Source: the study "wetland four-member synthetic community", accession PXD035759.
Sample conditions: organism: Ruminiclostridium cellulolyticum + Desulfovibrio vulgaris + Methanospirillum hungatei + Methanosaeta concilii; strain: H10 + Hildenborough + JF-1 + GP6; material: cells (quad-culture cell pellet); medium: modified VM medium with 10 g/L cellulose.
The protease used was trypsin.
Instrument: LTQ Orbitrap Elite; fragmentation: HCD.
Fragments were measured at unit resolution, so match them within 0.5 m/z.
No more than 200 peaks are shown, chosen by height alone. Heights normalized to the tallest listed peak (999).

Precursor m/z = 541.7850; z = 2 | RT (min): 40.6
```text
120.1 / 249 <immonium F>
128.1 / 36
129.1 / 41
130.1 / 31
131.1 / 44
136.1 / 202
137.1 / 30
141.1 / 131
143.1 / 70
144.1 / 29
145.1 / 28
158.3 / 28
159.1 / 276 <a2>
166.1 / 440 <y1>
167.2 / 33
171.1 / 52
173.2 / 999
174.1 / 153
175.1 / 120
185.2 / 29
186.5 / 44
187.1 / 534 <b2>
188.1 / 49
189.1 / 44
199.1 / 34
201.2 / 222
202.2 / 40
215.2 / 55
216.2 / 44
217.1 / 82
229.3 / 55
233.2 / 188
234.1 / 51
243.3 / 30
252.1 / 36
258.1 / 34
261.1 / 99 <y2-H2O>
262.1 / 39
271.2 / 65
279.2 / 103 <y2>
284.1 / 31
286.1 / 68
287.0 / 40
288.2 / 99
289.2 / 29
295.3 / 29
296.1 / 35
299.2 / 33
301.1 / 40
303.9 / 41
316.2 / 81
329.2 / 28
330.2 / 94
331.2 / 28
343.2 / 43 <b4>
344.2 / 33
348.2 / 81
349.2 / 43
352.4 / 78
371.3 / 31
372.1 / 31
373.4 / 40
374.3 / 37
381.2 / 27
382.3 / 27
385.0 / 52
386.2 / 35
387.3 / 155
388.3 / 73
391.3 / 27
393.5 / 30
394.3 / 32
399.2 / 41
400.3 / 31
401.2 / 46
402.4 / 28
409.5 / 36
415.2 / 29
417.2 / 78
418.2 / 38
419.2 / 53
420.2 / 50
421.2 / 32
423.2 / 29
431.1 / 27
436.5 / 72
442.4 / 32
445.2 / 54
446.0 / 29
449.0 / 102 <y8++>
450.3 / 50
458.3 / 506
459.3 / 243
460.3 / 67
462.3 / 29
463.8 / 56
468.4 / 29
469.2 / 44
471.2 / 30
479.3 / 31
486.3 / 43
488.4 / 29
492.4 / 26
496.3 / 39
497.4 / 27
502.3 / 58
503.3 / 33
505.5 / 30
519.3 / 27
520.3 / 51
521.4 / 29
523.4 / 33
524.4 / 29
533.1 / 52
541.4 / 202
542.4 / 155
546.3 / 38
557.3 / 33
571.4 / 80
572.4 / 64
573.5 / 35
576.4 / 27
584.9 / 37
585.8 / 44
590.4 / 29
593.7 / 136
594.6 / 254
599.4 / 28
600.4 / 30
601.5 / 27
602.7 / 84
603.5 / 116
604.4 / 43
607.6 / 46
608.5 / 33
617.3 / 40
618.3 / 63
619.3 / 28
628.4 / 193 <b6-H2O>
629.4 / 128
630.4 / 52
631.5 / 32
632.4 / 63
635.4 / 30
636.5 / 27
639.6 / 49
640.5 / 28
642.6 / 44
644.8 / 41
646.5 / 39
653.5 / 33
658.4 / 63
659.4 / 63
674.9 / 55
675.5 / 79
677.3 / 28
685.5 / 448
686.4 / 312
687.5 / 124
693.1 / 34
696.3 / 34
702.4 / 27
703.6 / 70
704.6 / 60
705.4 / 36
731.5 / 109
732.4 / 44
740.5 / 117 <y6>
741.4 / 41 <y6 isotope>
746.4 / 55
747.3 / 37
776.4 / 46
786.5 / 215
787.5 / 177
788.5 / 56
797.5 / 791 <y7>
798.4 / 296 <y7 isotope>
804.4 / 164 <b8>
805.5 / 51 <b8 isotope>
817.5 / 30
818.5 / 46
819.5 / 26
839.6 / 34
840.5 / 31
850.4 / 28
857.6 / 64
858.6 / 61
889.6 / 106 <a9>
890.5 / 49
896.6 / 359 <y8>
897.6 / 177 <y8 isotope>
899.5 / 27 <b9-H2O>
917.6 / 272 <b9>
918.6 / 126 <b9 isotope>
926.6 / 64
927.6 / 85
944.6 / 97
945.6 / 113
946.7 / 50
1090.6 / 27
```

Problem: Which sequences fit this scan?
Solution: GEVGFRGTLF
How sure: secure, 99%

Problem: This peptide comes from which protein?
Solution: Extracellular solute-binding protein family 1 (Ccel_2112, B8I424, Ruminiclostridium cellulolyticum), residues 120 to 129.

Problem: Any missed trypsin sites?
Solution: Yes; the enzyme missed 1, after R6.

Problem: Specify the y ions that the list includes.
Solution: y1, y2, y6, y7 and y8.

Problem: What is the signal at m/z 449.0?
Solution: The annotation at m/z 449.0 is y8++, which stands for the last 8 residues (VGFRGTLF), charge 2+.